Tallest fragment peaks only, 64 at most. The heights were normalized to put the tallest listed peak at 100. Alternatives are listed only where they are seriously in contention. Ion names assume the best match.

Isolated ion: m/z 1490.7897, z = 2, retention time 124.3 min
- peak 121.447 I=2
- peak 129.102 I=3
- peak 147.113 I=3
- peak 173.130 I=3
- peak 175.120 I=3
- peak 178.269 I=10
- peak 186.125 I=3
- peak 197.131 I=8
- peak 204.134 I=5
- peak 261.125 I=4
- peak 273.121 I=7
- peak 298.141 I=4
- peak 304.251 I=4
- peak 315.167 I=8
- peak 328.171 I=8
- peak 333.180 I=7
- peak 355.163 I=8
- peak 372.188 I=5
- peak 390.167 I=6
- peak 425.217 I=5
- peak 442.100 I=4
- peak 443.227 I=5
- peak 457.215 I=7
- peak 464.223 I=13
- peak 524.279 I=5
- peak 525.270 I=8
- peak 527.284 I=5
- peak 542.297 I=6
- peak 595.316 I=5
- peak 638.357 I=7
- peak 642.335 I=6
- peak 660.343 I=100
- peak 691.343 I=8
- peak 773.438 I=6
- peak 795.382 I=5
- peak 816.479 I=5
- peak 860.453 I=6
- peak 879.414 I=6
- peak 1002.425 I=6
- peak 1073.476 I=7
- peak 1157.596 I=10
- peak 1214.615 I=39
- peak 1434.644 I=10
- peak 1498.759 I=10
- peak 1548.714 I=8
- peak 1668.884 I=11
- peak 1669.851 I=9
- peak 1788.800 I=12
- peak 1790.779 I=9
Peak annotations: 660.343 is y6 | 1214.615 is y12 | 464.223 is y4 | 1668.884 is y17 | 1498.759 is y15 | 1157.596 is y11 | 525.270 is b6-NH3 | 197.131 is internal-PV | 355.163 is b4-NH3 | 315.167 is y3-H2O | 328.171 is internal-PVM | 457.215 is internal-PVME | 638.357 is b7-NH3 | 333.180 is y3 | 273.121 is b3 | 642.335 is y6-H2O | 773.438 is y7 | 860.453 is y8 | 542.297 is b6 | 595.316 is internal-PEASIP | 372.188 is b4 | 524.279 is b6-H2O | 443.227 is b5 | 204.134 is y2 | 425.217 is b5-H2O | 298.141 is internal-PEA | 129.102 is y1-H2O | 147.113 is y1 | 186.125 is y2-H2O
Peptide call: GNTVAVITDGTAVLGLGNIGPEASIPVMEGK, probability 98%
Modified residues: none
Monoisotopic mass: 2979.5587 Da
Mass error: +2.1 ppm
Matched intensity: 71%
Observed mass: 2979.565 Da
Residues whose order the peaks leave open: G1-T3, I7-L14, G15-L16, G17-I19, P21-A23, P26-V27

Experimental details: Sample source (organism): Staphylococcus aureus. Digestion was done with trypsin. For these measurements the instrument was Orbitrap Fusion Lumos.